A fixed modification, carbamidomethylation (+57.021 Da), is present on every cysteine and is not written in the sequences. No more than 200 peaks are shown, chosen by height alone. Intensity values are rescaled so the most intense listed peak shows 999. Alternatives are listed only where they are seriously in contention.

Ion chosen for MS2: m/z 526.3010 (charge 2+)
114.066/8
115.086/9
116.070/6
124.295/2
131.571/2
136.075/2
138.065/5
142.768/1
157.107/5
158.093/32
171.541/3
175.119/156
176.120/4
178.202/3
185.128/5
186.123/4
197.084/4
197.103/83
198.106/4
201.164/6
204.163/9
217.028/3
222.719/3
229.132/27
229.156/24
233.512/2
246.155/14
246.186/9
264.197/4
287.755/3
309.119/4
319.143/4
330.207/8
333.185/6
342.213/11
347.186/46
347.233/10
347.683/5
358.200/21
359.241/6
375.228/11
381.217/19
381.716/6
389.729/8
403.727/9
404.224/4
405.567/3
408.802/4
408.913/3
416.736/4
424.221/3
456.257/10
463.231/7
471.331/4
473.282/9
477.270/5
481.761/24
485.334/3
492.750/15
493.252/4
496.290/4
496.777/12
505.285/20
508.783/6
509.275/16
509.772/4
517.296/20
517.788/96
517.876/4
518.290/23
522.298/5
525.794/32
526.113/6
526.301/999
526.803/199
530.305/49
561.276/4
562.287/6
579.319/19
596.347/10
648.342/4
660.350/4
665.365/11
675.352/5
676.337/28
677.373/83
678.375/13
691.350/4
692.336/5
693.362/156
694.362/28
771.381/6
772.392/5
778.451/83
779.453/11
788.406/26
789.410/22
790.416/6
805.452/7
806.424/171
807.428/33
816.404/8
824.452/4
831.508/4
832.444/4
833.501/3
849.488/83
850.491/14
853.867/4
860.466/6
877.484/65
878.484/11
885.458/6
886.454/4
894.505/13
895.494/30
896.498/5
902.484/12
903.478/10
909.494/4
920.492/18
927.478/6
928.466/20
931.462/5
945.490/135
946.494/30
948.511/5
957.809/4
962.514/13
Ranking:
- [Dimethyl:2H(4)]-GREFGNLAR 0.90
Chemical formula: C45H70[2H]4N16O13 | Intensity explained: 80% | Organism: Mus musculus | Observed mass: 1050.587 Da | Order taken from the database: none
Explained peaks:
mz,ion
157.107,y1-H2O
158.093,y1-NH3
175.119,y1
176.120,y1 isotope
185.128,int. LA
229.132,y2-NH3
246.155,y2
246.186,b2
319.143,int. FGN
342.213,y3-NH3
347.186,b6(2+)
347.233,a3
347.683,b6(2+) isotope
358.200,b3-NH3
359.241,y3
375.228,b3
403.727,b7(2+)
456.257,y4-NH3
473.282,y4
481.761,y8(2+)
517.296,precursor-H2O(2+)
517.788,precursor-NH3(2+)
518.290,precursor-NH3(2+) isotope
522.298,b4
526.301,precursor(2+)
526.803,precursor(2+) isotope
530.305,y5
562.287,b5-NH3
579.319,b5
660.350,y6-NH3
665.365,a6
675.352,b6-H2O
676.337,b6-NH3
677.373,y6
678.375,y6 isotope
693.362,b6
694.362,b6 isotope
788.406,y7-H2O
789.410,y7-H2O isotope
790.416,y7-H2O 2nd isotope
806.424,y7
807.428,y7 isotope
849.488,a8
850.491,a8 isotope
860.466,b8-NH3
877.484,b8
878.484,b8 isotope
945.490,y8-NH3
946.494,y8-NH3 isotope
962.514,y8

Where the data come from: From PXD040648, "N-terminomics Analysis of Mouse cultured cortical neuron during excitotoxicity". Species of origin: Mus musculus. Sample conditions: strain: C57BL/6; material: primary cortical neurons (embryonic, 7 days in vitro); medium: neurobasal medium with B27; extract: N-terminal peptide enrichment (TAILS); fraction: fraction 2. Protease: trypsin. Instrument and fragmentation method: LTQ Orbitrap, HCD.